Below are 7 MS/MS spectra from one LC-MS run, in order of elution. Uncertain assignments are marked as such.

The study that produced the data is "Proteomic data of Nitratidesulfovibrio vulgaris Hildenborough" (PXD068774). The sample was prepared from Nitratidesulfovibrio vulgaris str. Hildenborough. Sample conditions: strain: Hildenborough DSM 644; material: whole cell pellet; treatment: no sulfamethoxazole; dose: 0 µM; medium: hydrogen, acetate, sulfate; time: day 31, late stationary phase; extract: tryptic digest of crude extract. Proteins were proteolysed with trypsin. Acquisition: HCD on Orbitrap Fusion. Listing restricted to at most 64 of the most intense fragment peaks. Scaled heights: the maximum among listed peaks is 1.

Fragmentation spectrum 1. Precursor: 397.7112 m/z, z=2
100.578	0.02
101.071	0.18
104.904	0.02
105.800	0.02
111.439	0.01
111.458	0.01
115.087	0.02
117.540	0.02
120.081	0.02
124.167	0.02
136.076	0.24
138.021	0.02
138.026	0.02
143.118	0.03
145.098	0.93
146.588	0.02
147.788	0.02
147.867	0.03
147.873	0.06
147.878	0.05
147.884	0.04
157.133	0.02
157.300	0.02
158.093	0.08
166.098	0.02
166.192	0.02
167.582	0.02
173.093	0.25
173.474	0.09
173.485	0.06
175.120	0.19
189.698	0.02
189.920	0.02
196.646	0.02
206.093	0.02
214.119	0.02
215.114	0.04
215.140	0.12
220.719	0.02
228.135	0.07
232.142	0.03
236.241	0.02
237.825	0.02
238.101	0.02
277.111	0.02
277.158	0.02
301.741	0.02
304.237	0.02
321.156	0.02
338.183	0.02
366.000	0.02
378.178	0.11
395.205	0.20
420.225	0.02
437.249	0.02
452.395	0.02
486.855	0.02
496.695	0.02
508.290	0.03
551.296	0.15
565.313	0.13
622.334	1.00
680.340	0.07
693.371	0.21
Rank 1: TAGGLYGR, probability 0.99
Peak assignments:
100.578	0.02 ?
101.071	0.18 ?
104.904	0.02 ?
105.800	0.02 ?
111.439	0.01 ?
111.458	0.01 ?
115.087	0.02 ?
117.540	0.02 ?
120.081	0.02 ?
124.167	0.02 ?
136.076	0.24 imm(Y)
138.021	0.02 ?
138.026	0.02 ?
143.118	0.03 ?
145.098	0.93 a2+
146.588	0.02 ?
147.788	0.02 ?
147.867	0.03 ?
147.873	0.06 ?
147.878	0.05 ?
147.884	0.04 ?
157.133	0.02 ?
157.300	0.02 ?
158.093	0.08 y1-NH3+
166.098	0.02 ?
166.192	0.02 ?
167.582	0.02 ?
173.093	0.25 b2+
173.474	0.09 ?
173.485	0.06 ?
175.120	0.19 y1+
189.698	0.02 ?
189.920	0.02 ?
196.646	0.02 ?
206.093	0.02 ?
214.119	0.02 ?
215.114	0.04 y2-NH3+
215.140	0.12 ?
220.719	0.02 ?
228.135	0.07 internal-GGL
232.142	0.03 y2+
236.241	0.02 ?
237.825	0.02 ?
238.101	0.02 ?
277.111	0.02 ?
277.158	0.02 internal-LY
301.741	0.02 ?
304.237	0.02 ?
321.156	0.02 ?
338.183	0.02 ?
366.000	0.02 ?
378.178	0.11 y3-NH3+
395.205	0.20 y3+
420.225	0.02 ?
437.249	0.02 ?
452.395	0.02 ?
486.855	0.02 ?
496.695	0.02 ?
508.290	0.03 y4+
551.296	0.15 ?
565.313	0.13 y5+
622.334	1.00 y6+
680.340	0.07 ?
693.371	0.21 y7+

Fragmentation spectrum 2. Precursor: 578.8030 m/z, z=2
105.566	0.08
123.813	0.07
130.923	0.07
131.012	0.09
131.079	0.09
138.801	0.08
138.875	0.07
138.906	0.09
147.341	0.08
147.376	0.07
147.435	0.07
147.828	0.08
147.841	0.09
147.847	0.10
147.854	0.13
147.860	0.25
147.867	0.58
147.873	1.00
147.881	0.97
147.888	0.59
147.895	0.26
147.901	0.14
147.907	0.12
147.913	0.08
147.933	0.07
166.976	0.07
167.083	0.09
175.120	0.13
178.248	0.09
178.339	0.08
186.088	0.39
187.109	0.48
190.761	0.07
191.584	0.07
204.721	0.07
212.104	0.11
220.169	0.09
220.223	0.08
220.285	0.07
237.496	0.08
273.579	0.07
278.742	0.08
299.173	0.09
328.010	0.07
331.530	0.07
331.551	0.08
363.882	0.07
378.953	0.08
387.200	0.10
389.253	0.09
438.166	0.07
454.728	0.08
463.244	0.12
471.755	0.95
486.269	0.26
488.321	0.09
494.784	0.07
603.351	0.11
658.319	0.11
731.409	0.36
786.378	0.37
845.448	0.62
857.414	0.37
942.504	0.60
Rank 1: DVPNQDVITR, probability 0.99
Peak assignments:
105.566	0.08 ?
123.813	0.07 ?
130.923	0.07 ?
131.012	0.09 ?
131.079	0.09 ?
138.801	0.08 ?
138.875	0.07 ?
138.906	0.09 ?
147.341	0.08 ?
147.376	0.07 ?
147.435	0.07 ?
147.828	0.08 ?
147.841	0.09 ?
147.847	0.10 ?
147.854	0.13 ?
147.860	0.25 ?
147.867	0.58 ?
147.873	1.00 ?
147.881	0.97 ?
147.888	0.59 ?
147.895	0.26 ?
147.901	0.14 ?
147.907	0.12 ?
147.913	0.08 ?
147.933	0.07 ?
166.976	0.07 ?
167.083	0.09 ?
175.120	0.13 y1+
178.248	0.09 ?
178.339	0.08 ?
186.088	0.39 ?
187.109	0.48 a2+
190.761	0.07 ?
191.584	0.07 ?
204.721	0.07 ?
212.104	0.11 ?
220.169	0.09 ?
220.223	0.08 ?
220.285	0.07 ?
237.496	0.08 ?
273.579	0.07 ?
278.742	0.08 ?
299.173	0.09 ?
328.010	0.07 ?
331.530	0.07 ?
331.551	0.08 ?
363.882	0.07 ?
378.953	0.08 ?
387.200	0.10 ?
389.253	0.09 y3+
438.166	0.07 ?
454.728	0.08 ?
463.244	0.12 y8-NH3++
471.755	0.95 y8++
486.269	0.26 ?
488.321	0.09 y4+
494.784	0.07 ?
603.351	0.11 y5+
658.319	0.11 ?
731.409	0.36 y6+
786.378	0.37 ?
845.448	0.62 y7+
857.414	0.37 ?
942.504	0.60 y8+

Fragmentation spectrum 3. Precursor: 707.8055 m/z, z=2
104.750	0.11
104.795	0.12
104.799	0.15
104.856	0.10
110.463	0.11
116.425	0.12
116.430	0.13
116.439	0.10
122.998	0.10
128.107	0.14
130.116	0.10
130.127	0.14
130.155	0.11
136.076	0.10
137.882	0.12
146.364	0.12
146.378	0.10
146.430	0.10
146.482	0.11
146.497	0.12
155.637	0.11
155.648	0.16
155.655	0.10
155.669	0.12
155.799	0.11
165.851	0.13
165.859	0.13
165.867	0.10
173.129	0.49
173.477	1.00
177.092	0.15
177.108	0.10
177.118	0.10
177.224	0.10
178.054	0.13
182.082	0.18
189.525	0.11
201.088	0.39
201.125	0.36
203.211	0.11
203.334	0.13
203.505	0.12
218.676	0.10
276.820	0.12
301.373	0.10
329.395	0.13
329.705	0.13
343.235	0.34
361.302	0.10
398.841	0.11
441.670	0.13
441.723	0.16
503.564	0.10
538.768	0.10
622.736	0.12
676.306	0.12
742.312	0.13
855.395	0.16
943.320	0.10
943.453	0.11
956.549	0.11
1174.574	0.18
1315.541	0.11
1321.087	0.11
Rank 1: VTDEDLKMDN[+0.9840]AY, probability 0.70
Peak assignments:
104.750	0.11 ?
104.795	0.12 ?
104.799	0.15 ?
104.856	0.10 ?
110.463	0.11 ?
116.425	0.12 ?
116.430	0.13 ?
116.439	0.10 ?
122.998	0.10 ?
128.107	0.14 ?
130.116	0.10 ?
130.127	0.14 ?
130.155	0.11 ?
136.076	0.10 imm(Y)
137.882	0.12 ?
146.364	0.12 ?
146.378	0.10 ?
146.430	0.10 ?
146.482	0.11 ?
146.497	0.12 ?
155.637	0.11 ?
155.648	0.16 ?
155.655	0.10 ?
155.669	0.12 ?
155.799	0.11 ?
165.851	0.13 ?
165.859	0.13 ?
165.867	0.10 ?
173.129	0.49 a2+
173.477	1.00 ?
177.092	0.15 ?
177.108	0.10 ?
177.118	0.10 ?
177.224	0.10 ?
178.054	0.13 ?
182.082	0.18 y1+
189.525	0.11 ?
201.088	0.39 ?
201.125	0.36 b2+
203.211	0.11 ?
203.334	0.13 ?
203.505	0.12 ?
218.676	0.10 ?
276.820	0.12 ?
301.373	0.10 ?
329.395	0.13 ?
329.705	0.13 ?
343.235	0.34 ?
361.302	0.10 ?
398.841	0.11 ?
441.670	0.13 ?
441.723	0.16 ?
503.564	0.10 ?
538.768	0.10 ?
622.736	0.12 ?
676.306	0.12 ?
742.312	0.13 y6+
855.395	0.16 y7+
943.320	0.10 ?
943.453	0.11 ?
956.549	0.11 ?
1174.574	0.18 ?
1315.541	0.11 y11+
1321.087	0.11 ?

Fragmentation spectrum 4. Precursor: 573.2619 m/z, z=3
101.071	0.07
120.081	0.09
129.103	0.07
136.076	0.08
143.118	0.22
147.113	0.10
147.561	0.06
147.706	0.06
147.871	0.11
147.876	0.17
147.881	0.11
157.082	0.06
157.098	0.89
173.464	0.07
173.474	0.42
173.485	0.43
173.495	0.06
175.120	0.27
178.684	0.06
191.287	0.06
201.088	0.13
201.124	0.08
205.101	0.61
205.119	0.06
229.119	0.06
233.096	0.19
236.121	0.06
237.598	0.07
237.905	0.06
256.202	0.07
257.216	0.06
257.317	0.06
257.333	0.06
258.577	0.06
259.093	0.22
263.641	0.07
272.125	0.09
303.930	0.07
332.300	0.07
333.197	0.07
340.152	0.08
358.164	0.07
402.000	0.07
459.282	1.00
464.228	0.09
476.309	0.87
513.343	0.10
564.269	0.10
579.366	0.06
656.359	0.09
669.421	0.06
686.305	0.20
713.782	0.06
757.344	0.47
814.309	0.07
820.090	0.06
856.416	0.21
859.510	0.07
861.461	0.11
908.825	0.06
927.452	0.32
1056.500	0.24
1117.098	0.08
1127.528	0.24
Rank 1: TMEEVAEAVAC[+57.0215]HVDR as its M+1 isotope, probability 0.99
Peak assignments:
101.071	0.07 ?
120.081	0.09 ?
129.103	0.07 ?
136.076	0.08 ?
143.118	0.22 ?
147.113	0.10 ?
147.561	0.06 ?
147.706	0.06 ?
147.871	0.11 ?
147.876	0.17 ?
147.881	0.11 ?
157.082	0.06 ?
157.098	0.89 ?
173.464	0.07 ?
173.474	0.42 ?
173.485	0.43 ?
173.495	0.06 ?
175.120	0.27 y1+
178.684	0.06 ?
191.287	0.06 ?
201.088	0.13 ?
201.124	0.08 ?
205.101	0.61 a2+
205.119	0.06 ?
229.119	0.06 ?
233.096	0.19 b2+
236.121	0.06 ?
237.598	0.07 ?
237.905	0.06 ?
256.202	0.07 ?
257.216	0.06 ?
257.317	0.06 ?
257.333	0.06 ?
258.577	0.06 ?
259.093	0.22 ?
263.641	0.07 y4++
272.125	0.09 internal-AEA
303.930	0.07 ?
332.300	0.07 ?
333.197	0.07 ?
340.152	0.08 internal-EEV-H2O
358.164	0.07 internal-EEV
402.000	0.07 ?
459.282	1.00 ?
464.228	0.09 y8++
476.309	0.87 ?
513.343	0.10 ?
564.269	0.10 y10++
579.366	0.06 ?
656.359	0.09 ?
669.421	0.06 ?
686.305	0.20 y5+
713.782	0.06 ?
757.344	0.47 y6+
814.309	0.07 ?
820.090	0.06 ?
856.416	0.21 y7+
859.510	0.07 ?
861.461	0.11 ?
908.825	0.06 ?
927.452	0.32 y8+
1056.500	0.24 y9+
1117.098	0.08 ?
1127.528	0.24 y10+

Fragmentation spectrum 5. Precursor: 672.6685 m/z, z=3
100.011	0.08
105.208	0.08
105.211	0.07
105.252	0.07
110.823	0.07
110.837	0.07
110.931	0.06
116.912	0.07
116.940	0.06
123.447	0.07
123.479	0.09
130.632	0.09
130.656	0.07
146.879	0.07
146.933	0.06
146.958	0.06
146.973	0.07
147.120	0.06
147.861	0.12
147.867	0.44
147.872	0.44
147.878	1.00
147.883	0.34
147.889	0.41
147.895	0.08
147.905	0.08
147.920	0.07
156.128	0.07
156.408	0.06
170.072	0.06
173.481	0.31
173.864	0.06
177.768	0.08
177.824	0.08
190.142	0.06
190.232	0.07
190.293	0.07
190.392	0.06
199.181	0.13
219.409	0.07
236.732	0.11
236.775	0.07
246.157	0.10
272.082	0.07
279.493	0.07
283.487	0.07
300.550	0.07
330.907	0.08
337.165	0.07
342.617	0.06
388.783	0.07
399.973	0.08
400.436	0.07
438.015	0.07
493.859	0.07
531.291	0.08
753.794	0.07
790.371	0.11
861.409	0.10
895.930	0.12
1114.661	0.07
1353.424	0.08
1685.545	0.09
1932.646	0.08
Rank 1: ADC[+57.0215]LPQTLAALAGSDLGDAR as its M+1 isotope, probability 0.60
Peak assignments:
100.011	0.08 ?
105.208	0.08 ?
105.211	0.07 ?
105.252	0.07 ?
110.823	0.07 ?
110.837	0.07 ?
110.931	0.06 ?
116.912	0.07 ?
116.940	0.06 ?
123.447	0.07 ?
123.479	0.09 ?
130.632	0.09 ?
130.656	0.07 ?
146.879	0.07 ?
146.933	0.06 ?
146.958	0.06 ?
146.973	0.07 ?
147.120	0.06 ?
147.861	0.12 ?
147.867	0.44 ?
147.872	0.44 ?
147.878	1.00 ?
147.883	0.34 ?
147.889	0.41 ?
147.895	0.08 ?
147.905	0.08 ?
147.920	0.07 ?
156.128	0.07 ?
156.408	0.06 ?
170.072	0.06 ?
173.481	0.31 ?
173.864	0.06 ?
177.768	0.08 ?
177.824	0.08 ?
190.142	0.06 ?
190.232	0.07 ?
190.293	0.07 ?
190.392	0.06 ?
199.181	0.13 ?
219.409	0.07 ?
236.732	0.11 ?
236.775	0.07 ?
246.157	0.10 y2+
272.082	0.07 ?
279.493	0.07 ?
283.487	0.07 ?
300.550	0.07 ?
330.907	0.08 ?
337.165	0.07 ?
342.617	0.06 ?
388.783	0.07 ?
399.973	0.08 ?
400.436	0.07 ?
438.015	0.07 ?
493.859	0.07 ?
531.291	0.08 y5+
753.794	0.07 ?
790.371	0.11 y8+
861.409	0.10 y9+
895.930	0.12 ?
1114.661	0.07 ?
1353.424	0.08 ?
1685.545	0.09 ?
1932.646	0.08 ?

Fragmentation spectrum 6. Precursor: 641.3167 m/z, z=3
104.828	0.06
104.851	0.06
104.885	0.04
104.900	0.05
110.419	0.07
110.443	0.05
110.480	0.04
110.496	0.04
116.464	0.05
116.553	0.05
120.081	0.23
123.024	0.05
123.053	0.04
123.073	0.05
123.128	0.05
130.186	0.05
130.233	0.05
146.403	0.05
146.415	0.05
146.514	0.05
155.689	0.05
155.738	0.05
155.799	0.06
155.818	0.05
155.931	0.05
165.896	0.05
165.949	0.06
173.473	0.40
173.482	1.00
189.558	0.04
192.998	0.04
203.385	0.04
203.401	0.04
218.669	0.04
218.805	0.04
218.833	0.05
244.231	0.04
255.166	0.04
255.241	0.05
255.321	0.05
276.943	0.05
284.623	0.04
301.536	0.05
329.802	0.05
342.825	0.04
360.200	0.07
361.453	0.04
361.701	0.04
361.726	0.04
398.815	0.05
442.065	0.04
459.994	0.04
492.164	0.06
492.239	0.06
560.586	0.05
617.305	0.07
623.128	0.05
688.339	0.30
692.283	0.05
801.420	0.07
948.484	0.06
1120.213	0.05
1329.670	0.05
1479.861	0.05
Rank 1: LMC[+57.0215]EASPLAFLAEQAGGR as its M+1 isotope, probability 0.90
Peak assignments:
104.828	0.06 ?
104.851	0.06 ?
104.885	0.04 ?
104.900	0.05 ?
110.419	0.07 ?
110.443	0.05 ?
110.480	0.04 ?
110.496	0.04 ?
116.464	0.05 ?
116.553	0.05 ?
120.081	0.23 imm(F)
123.024	0.05 ?
123.053	0.04 ?
123.073	0.05 ?
123.128	0.05 ?
130.186	0.05 ?
130.233	0.05 ?
146.403	0.05 ?
146.415	0.05 ?
146.514	0.05 ?
155.689	0.05 ?
155.738	0.05 ?
155.799	0.06 ?
155.818	0.05 ?
155.931	0.05 ?
165.896	0.05 ?
165.949	0.06 ?
173.473	0.40 ?
173.482	1.00 ?
189.558	0.04 ?
192.998	0.04 ?
203.385	0.04 ?
203.401	0.04 ?
218.669	0.04 ?
218.805	0.04 ?
218.833	0.05 ?
244.231	0.04 ?
255.166	0.04 ?
255.241	0.05 ?
255.321	0.05 ?
276.943	0.05 ?
284.623	0.04 ?
301.536	0.05 ?
329.802	0.05 ?
342.825	0.04 ?
360.200	0.07 y4+
361.453	0.04 ?
361.701	0.04 ?
361.726	0.04 ?
398.815	0.05 ?
442.065	0.04 ?
459.994	0.04 ?
492.164	0.06 ?
492.239	0.06 ?
560.586	0.05 ?
617.305	0.07 y6+
623.128	0.05 ?
688.339	0.30 y7+
692.283	0.05 b6+
801.420	0.07 y8+
948.484	0.06 y9+
1120.213	0.05 ?
1329.670	0.05 ?
1479.861	0.05 ?

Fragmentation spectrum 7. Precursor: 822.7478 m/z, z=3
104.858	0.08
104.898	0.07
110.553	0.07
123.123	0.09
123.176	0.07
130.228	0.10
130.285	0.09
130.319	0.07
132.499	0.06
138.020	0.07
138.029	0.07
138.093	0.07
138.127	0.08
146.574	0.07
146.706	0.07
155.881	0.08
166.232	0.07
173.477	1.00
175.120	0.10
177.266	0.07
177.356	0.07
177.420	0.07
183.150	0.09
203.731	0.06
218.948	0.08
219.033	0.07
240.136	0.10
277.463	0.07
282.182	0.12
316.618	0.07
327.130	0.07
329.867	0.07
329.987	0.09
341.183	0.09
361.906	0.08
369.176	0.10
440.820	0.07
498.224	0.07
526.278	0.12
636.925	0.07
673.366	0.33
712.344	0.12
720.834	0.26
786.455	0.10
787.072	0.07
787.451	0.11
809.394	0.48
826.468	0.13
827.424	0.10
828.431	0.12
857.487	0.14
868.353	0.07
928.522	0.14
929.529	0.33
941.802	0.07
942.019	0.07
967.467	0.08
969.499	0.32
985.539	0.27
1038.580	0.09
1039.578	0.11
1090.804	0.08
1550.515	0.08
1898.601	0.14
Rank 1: VLQETGVVVTPGN[+0.9840]GFGTPGEGFFR, probability 0.90
Peak assignments:
104.858	0.08 ?
104.898	0.07 ?
110.553	0.07 ?
123.123	0.09 ?
123.176	0.07 ?
130.228	0.10 ?
130.285	0.09 ?
130.319	0.07 ?
132.499	0.06 ?
138.020	0.07 ?
138.029	0.07 ?
138.093	0.07 ?
138.127	0.08 ?
146.574	0.07 ?
146.706	0.07 ?
155.881	0.08 ?
166.232	0.07 ?
173.477	1.00 ?
175.120	0.10 y1+
177.266	0.07 ?
177.356	0.07 ?
177.420	0.07 ?
183.150	0.09 ?
203.731	0.06 ?
218.948	0.08 ?
219.033	0.07 ?
240.136	0.10 ?
277.463	0.07 ?
282.182	0.12 ?
316.618	0.07 ?
327.130	0.07 ?
329.867	0.07 ?
329.987	0.09 ?
341.183	0.09 ?
361.906	0.08 ?
369.176	0.10 ?
440.820	0.07 ?
498.224	0.07 ?
526.278	0.12 y4+
636.925	0.07 ?
673.366	0.33 ?
712.344	0.12 y6+
720.834	0.26 y14++
786.455	0.10 ?
787.072	0.07 ?
787.451	0.11 ?
809.394	0.48 y7+
826.468	0.13 b8+
827.424	0.10 ?
828.431	0.12 ?
857.487	0.14 ?
868.353	0.07 ?
928.522	0.14 ?
929.529	0.33 ?
941.802	0.07 ?
942.019	0.07 ?
967.467	0.08 y9+
969.499	0.32 ?
985.539	0.27 ?
1038.580	0.09 ?
1039.578	0.11 ?
1090.804	0.08 ?
1550.515	0.08 ?
1898.601	0.14 ?